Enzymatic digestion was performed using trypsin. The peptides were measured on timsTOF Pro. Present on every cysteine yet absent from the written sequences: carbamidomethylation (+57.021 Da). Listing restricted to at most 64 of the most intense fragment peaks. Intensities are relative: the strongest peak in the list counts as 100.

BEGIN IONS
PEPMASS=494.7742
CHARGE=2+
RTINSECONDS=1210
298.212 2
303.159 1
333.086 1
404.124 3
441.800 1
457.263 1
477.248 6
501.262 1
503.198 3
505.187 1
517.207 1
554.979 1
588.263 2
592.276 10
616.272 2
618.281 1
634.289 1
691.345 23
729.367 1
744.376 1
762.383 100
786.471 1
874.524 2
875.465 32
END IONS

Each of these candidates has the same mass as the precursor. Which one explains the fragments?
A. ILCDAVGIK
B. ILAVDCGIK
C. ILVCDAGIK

B

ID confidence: 99%
Peak identities:
477.248 y4
592.276 y5
691.345 y6
762.383 y7
875.465 y8
298.212 b3
729.367 b7
744.376 y7-H2O
333.086 int(DCG)